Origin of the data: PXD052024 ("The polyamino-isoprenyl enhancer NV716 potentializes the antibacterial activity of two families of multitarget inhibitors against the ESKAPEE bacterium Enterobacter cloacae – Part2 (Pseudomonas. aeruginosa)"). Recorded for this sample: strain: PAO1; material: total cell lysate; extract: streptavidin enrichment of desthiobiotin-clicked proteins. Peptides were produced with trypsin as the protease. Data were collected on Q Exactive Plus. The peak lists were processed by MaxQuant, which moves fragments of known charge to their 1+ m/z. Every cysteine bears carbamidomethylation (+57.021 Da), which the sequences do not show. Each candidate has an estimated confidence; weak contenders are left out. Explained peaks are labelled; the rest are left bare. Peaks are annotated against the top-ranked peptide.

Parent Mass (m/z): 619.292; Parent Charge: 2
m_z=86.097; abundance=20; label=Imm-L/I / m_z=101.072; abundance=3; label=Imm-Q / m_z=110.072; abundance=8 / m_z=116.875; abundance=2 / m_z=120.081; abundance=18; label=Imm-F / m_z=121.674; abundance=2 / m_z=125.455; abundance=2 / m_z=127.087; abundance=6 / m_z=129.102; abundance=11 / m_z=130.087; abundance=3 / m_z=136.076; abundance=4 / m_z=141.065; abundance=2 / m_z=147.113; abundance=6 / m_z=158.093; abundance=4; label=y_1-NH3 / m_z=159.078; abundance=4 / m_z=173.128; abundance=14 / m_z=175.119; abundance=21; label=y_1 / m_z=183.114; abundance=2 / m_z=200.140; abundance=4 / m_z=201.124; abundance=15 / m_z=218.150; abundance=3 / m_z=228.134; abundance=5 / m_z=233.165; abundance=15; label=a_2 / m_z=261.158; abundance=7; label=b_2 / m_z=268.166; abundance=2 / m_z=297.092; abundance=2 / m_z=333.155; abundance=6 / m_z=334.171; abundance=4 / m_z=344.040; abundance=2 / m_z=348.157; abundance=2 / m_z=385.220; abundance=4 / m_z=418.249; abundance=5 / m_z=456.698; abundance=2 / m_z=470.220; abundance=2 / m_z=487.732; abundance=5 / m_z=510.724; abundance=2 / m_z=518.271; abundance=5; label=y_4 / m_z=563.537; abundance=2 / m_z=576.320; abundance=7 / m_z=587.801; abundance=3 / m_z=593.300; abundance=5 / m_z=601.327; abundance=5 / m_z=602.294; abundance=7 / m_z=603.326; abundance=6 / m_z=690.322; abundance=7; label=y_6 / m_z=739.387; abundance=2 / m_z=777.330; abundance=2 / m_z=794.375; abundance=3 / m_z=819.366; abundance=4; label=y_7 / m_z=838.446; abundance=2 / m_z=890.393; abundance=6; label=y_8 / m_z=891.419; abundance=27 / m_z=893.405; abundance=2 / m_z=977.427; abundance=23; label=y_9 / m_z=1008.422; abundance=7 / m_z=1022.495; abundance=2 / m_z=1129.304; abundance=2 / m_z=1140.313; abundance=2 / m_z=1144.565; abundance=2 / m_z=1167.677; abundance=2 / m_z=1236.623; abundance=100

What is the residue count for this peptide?
Its length is 11 residues.

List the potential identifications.
* LFSAEGDQQSR	0.99

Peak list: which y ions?
y1, y4, y6, y7, y8 and y9.